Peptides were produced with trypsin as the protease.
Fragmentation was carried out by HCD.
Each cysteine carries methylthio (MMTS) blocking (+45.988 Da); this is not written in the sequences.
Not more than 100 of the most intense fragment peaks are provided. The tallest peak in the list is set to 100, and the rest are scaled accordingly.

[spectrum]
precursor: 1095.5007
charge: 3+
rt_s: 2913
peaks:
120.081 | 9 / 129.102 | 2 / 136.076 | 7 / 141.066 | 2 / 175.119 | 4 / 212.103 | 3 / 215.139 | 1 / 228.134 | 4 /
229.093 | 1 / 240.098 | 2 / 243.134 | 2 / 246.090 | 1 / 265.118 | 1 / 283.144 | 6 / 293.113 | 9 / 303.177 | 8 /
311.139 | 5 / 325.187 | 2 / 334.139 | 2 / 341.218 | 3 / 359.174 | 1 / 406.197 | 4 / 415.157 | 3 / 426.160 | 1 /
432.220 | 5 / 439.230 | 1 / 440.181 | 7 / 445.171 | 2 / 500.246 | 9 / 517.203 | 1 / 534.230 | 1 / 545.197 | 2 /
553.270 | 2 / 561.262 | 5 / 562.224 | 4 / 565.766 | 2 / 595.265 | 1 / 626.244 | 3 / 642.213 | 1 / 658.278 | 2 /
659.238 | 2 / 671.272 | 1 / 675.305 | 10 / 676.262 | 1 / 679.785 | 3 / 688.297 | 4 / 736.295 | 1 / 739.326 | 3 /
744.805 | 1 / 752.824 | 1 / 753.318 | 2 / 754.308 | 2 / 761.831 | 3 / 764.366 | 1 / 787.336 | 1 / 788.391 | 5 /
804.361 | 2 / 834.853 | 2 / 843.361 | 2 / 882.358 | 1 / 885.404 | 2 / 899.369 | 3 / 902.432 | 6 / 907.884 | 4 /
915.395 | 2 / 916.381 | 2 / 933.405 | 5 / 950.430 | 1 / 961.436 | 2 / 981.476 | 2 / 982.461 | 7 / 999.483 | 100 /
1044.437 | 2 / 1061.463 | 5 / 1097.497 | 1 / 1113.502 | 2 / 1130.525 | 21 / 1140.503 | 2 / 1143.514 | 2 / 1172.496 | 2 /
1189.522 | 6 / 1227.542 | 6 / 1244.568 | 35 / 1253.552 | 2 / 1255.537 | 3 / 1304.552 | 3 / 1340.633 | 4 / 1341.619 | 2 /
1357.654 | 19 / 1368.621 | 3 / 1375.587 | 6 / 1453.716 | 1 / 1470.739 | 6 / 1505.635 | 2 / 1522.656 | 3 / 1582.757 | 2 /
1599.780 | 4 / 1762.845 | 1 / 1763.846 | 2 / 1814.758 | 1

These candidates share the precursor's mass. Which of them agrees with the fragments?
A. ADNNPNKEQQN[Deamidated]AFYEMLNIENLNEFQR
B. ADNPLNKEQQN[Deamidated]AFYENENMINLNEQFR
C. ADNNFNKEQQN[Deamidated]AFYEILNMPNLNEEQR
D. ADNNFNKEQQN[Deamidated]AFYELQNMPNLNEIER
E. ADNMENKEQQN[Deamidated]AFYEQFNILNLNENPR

Answer: C
Count of matched b and y ions: 4 for A, 2 for B, 33 for C, 21 for D and 2 for E.

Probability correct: 0.99
Labelled peaks:
175.119  y1
303.177  y2
432.220  y3
561.262  y4
675.305  y5
788.391  y6
902.432  y7
999.483  y8
500.246  y8^2
1130.525  y9
565.766  y9^2
1244.568  y10
1357.654  y11
1470.739  y12
1599.780  y13
1762.845  y14
415.157  b4
562.224  b5
676.262  b6
804.361  b7
933.405  b8
1061.463  b9
1189.522  b10
595.265  b10^2
1304.552  b11
1375.587  b12
688.297  b12^2
1522.656  b13
761.831  b13^2
843.361  b14^2
1814.758  b15
907.884  b15^2
1143.514  b19^2
658.278  y5-NH3
885.404  y7-NH3
981.476  y8-H2O
982.461  y8-NH3
1113.502  y9-NH3
1227.542  y10-NH3
1340.633  y11-NH3
1453.716  y12-NH3
1582.757  y13-NH3
545.197  b5-NH3
659.238  b6-NH3
787.336  b7-NH3
915.395  b8-H2O
916.381  b8-NH3
1044.437  b9-NH3
1172.496  b10-NH3
679.785  b12-NH3^2
1505.635  b13-NH3
752.824  b13-H2O^2
753.318  b13-NH3^2
834.853  b14-NH3^2
899.369  b15-NH3^2
534.230  a5
212.103  int. PN
215.139  int. EI-CO
228.134  int. LN
229.093  int. NN
243.134  int. EI
246.090  int. NM
265.118  int. YE-CO
283.144  int. FY-CO
293.113  int. YE
311.139  int. FY
325.187  int. PNL
334.139  int. N[Deamidated]AF
341.218  int. ILN
359.174  int. LNM
406.197  int. YEI
439.230  int. PNLN
440.181  int. FYE
120.081  F immonium
136.076  Y immonium
1763.846  y14 isotope